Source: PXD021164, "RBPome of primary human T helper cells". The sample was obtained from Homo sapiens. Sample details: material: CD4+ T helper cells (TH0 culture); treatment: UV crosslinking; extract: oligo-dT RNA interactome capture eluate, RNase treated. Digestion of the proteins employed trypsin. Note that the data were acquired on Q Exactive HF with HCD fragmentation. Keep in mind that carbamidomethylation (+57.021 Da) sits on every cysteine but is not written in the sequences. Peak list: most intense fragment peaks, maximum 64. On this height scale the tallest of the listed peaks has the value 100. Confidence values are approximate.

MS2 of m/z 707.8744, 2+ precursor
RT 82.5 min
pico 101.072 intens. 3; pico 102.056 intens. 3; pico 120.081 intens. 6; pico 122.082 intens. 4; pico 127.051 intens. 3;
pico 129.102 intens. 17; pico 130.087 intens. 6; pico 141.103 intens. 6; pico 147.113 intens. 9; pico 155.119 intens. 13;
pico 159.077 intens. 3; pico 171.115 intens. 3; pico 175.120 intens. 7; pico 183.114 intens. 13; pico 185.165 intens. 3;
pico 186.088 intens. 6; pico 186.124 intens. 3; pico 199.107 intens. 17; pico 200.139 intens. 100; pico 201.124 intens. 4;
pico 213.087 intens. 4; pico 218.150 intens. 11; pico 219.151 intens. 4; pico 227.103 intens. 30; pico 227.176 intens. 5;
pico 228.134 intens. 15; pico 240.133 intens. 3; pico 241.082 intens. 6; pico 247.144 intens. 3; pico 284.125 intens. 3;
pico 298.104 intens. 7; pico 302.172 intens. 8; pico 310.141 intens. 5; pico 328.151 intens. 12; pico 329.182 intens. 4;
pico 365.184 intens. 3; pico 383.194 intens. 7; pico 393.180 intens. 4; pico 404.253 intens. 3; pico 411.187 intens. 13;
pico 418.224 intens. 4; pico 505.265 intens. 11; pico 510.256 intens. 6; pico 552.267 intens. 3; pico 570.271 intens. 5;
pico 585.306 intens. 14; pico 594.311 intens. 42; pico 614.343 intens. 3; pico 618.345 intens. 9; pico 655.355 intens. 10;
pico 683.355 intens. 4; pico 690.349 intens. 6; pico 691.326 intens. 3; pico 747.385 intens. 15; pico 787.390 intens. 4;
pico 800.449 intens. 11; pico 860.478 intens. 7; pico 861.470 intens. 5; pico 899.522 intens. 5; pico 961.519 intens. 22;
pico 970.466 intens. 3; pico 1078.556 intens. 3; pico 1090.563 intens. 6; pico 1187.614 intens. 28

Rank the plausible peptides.
1. NIPETLELSAEAK (near certain, 99%)

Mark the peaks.
102.06 is imm. E | 129.10 is y1-H2O | 130.09 is y1-NH3 | 147.11 is y1 | 159.08 is int SA | 199.11 is int PE-CO | 200.14 is a2 | 201.12 is y2-NH3 | 218.15 is y2 | 227.10 is int PE | 228.13 is b2 | 310.14 is int PET-H2O | 328.15 is int PET | 329.18 is y3-H2O | 505.27 is y5 | 585.31 is y11-H2O 2+ | 594.31 is y11 2+ | 618.35 is y6 | 747.39 is y7 | 860.48 is y8 | 961.52 is y9 | 1090.56 is y10 | 1187.61 is y11

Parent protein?
RNA-binding protein 33 (RBM33, Q96EV2), residues 241 to 253.

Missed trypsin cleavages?
Zero missed sites.

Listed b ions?
b2.

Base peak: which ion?
m/z 200.139 corresponds to a2, i.e. the first 2 residues (NI), charge 1+, minus CO.